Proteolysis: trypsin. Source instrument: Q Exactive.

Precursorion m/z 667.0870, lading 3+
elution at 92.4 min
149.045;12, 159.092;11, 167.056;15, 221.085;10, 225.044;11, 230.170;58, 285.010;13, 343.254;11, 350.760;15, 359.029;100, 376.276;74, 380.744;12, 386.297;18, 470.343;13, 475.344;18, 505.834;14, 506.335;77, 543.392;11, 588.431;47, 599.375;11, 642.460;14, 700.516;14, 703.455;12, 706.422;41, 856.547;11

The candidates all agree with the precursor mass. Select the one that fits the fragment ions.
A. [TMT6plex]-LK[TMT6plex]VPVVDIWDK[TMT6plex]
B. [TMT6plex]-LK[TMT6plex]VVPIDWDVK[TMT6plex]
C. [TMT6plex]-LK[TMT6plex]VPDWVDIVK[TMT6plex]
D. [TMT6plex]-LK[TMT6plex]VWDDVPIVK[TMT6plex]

C

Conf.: very high
Fragment ions:
  376.276 y1
  475.344 y2
  588.431 y3
  703.455 y4
  343.254 b1
  700.516 b2
  350.760 b2++
  506.335 b5++
  599.375 b6++
  706.422 b8++
  159.092 W immonium
  230.170 tag ion